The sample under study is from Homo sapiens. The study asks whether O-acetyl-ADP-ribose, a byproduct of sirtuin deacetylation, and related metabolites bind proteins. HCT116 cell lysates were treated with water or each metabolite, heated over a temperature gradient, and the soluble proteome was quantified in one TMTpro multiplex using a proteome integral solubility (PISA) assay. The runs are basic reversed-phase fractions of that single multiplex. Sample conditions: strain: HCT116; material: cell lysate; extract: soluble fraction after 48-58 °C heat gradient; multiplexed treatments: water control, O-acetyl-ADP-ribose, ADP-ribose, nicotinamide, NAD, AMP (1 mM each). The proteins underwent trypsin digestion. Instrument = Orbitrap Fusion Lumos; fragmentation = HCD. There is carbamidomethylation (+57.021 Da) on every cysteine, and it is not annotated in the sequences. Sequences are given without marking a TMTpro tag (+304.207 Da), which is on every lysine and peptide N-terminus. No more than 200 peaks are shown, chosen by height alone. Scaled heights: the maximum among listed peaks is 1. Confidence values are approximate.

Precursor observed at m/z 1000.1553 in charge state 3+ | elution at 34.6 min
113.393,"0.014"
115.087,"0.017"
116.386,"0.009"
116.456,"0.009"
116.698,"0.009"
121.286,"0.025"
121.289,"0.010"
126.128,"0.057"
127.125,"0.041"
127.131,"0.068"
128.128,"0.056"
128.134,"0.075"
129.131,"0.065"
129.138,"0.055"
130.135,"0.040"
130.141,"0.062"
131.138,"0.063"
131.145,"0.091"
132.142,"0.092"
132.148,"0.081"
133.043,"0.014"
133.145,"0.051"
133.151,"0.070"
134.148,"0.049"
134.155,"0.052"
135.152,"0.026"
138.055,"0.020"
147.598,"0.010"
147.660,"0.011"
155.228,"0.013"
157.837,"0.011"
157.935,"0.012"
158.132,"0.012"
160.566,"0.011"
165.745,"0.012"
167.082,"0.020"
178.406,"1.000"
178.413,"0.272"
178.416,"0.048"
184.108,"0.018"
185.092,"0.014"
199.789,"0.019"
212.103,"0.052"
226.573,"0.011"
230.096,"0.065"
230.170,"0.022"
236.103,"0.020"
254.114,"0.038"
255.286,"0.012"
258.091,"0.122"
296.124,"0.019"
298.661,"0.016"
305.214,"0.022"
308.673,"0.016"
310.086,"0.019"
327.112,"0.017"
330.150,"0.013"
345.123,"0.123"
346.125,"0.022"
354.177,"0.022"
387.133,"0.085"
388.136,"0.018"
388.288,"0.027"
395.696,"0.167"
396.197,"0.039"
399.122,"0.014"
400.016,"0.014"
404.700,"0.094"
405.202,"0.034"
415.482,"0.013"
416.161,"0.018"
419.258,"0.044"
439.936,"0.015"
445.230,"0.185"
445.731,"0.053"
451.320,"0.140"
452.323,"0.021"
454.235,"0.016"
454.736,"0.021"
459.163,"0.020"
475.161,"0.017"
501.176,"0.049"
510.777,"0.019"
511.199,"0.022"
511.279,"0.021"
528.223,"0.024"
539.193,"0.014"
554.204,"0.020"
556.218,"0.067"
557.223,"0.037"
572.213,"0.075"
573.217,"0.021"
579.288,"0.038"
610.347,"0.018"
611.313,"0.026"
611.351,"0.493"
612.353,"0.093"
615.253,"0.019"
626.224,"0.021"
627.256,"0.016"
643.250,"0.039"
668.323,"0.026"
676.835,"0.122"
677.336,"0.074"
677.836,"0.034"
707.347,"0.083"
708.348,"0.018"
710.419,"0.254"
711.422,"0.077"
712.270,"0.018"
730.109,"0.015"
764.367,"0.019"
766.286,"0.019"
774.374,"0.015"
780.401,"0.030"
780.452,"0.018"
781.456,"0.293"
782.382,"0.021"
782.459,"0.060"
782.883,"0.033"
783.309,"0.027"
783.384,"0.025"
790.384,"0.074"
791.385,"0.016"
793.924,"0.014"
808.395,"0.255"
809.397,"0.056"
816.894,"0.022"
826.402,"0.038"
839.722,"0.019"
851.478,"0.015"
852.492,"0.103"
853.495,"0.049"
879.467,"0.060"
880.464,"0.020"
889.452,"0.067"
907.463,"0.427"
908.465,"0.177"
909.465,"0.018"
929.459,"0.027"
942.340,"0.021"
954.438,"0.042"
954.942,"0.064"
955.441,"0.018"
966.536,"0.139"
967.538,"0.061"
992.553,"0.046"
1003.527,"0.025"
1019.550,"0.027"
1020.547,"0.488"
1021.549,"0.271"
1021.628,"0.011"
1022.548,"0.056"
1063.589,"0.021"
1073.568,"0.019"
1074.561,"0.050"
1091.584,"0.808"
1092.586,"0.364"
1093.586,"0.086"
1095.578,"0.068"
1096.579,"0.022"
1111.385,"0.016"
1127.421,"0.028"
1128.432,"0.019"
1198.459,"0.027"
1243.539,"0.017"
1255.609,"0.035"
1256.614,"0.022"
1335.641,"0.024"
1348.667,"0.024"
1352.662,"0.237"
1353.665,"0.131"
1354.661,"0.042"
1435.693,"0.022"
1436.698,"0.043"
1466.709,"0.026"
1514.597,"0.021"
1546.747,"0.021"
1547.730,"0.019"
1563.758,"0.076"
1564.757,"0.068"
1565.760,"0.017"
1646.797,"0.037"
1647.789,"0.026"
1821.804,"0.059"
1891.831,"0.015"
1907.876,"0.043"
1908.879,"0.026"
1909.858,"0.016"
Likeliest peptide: NCQTVLAPCSPNPCENAAVCK
Posterior probability: 99%
Also possible: none close
Modifications: only the fixed ones
Elemental formula: C111[13C]14H206N32[15N]4O40S4
Mass error: +0.5 ppm
Intensity explained: 73%
Source protein: Neurogenic locus notch homolog protein 2 (NOTCH2, Q04721)
Residues: 829-849
Organism: Homo sapiens
Observed mass: 2997.444 Da
Fragment matches: reporter = 126.128, reporter = 127.125, reporter = 127.131, reporter = 128.128, reporter = 128.134, reporter = 129.131, reporter = 129.138, reporter = 130.135, reporter = 130.141, reporter = 131.138, reporter = 131.145, reporter = 132.142, reporter = 132.148, immonium C(cam) = 133.043, reporter = 133.145, reporter = 133.151, reporter = 134.148, reporter = 134.155, reporter = 135.152, SP-18 internal = 167.082, PN-28 internal = 184.108, SP internal = 185.092, PN internal = 212.103, PC-28 internal = 230.096, PC internal = 258.091, cleaved tag = 305.214, PCS-18 internal = 327.112, PCS internal = 345.123, PCS internal M+1 = 346.125, PCE internal = 387.133, PCE internal M+1 = 388.136, APCS internal = 416.161, b1 = 419.258, y1 = 451.320, y1 M+1 = 452.323, CSPN internal = 459.163, CENA internal = 475.161, NPCE internal = 501.176, PCSPN internal = 556.218, PCSPN internal M+1 = 557.223, PCENA internal = 572.213, PCENA internal M+1 = 573.217, b2 = 579.288, y2 = 611.351, y2 M+1 = 612.353, PCENAA internal = 643.250, y9-17^2 = 668.323, y9^2 = 676.835, y9^2 M+1 = 677.336, y9^2 M+2 = 677.836, b3 = 707.347, b3 M+1 = 708.348, y3 = 710.419, y3 M+1 = 711.422, PNPCEN internal = 712.270, a4 = 780.401, y4 = 781.456, y11^2 = 782.382, y4 M+1 = 782.459, y11^2 M+1 = 782.883, y11^2 M+2 = 783.384, b4-18 = 790.384, b4-18 M+1 = 791.385, b4 = 808.395, b4 M+1 = 809.397, y12-18^2 = 816.894, y5 = 852.492, y5 M+1 = 853.495, a5 = 879.467, a5 M+1 = 880.464, b5-18 = 889.452, b5 = 907.463, b5 M+1 = 908.465, b5 M+2 = 909.465, y14^2 = 954.438, y14^2 M+1 = 954.942, y14^2 M+2 = 955.441, y6 = 966.536, y6 M+1 = 967.538, a6 = 992.553, b6-17 = 1003.527, b6 = 1020.547, b6 M+1 = 1021.549, b6 M+2 = 1022.548, a7 = 1063.589, b7-18 = 1073.568, b7-17 = 1074.561, b7 = 1091.584, b7 M+1 = 1092.586, b7 M+2 = 1093.586, y7 = 1095.578, y7 M+1 = 1096.579, y8 = 1255.609, y8 M+1 = 1256.614, y9-17 = 1335.641, b9 = 1348.667, y9 = 1352.662, y9 M+1 = 1353.665, y9 M+2 = 1354.661, b10 = 1435.693, y10 = 1466.709, y11 = 1563.758, y11 M+1 = 1564.757, y11 M+2 = 1565.760, b12 = 1646.797, b12 M+1 = 1647.789, y14 = 1907.876, y14 M+1 = 1908.879